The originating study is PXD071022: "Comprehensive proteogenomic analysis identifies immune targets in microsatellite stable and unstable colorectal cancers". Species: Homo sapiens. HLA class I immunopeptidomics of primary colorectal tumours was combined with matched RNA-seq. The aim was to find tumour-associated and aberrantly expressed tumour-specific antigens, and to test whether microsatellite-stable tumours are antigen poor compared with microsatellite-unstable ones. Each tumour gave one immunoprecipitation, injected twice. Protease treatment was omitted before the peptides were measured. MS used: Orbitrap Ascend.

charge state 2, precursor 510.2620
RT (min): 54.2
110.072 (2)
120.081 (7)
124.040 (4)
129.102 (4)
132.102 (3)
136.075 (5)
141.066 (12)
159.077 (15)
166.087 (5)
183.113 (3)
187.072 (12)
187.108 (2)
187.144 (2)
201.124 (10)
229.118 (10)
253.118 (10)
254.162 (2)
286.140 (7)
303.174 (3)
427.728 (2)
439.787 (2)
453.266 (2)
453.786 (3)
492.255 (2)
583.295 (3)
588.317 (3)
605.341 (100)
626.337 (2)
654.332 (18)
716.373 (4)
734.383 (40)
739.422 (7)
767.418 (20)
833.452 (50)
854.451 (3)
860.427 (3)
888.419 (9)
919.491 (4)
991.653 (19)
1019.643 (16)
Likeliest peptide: GEVEPRGYL
Conf.: near certain
Modifications: none
Elemental formula: C45H70N12O15
Calculated monoisotopic mass: 1018.5084 Da
Precursor mass error: +1.1 ppm
Explained intensity: 64%
Bond coverage: 4 of 8
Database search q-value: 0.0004
Precursor neutral mass: 1018.509 Da
Fragment annotation:
110.072 (2) "unknown"
120.081 (7) "unknown"
124.040 (4) "unknown"
129.102 (4) "unknown"
132.102 (3) "y1"
136.075 (5) "immonium Y"
141.066 (12) "unknown"
159.077 (15) "a2"
166.087 (5) "unknown"
183.113 (3) "unknown"
187.072 (12) "b2"
187.108 (2) "unknown"
187.144 (2) "unknown"
201.124 (10) "int. EV-CO"
229.118 (10) "int. EV"
253.118 (10) "unknown"
254.162 (2) "int. PR"
286.140 (7) "b3"
303.174 (3) "y5 2+"
427.728 (2) "unknown"
439.787 (2) "unknown"
453.266 (2) "unknown"
453.786 (3) "unknown"
492.255 (2) "unknown"
583.295 (3) "unknown"
588.317 (3) "y5-NH3"
605.341 (100) "y5"
626.337 (2) "unknown"
654.332 (18) "unknown"
716.373 (4) "y6-H2O"
734.383 (40) "y6"
739.422 (7) "unknown"
767.418 (20) "unknown"
833.452 (50) "y7"
854.451 (3) "unknown"
860.427 (3) "a8"
888.419 (9) "b8"
919.491 (4) "unknown"
991.653 (19) "unknown"
1019.643 (16) "unknown"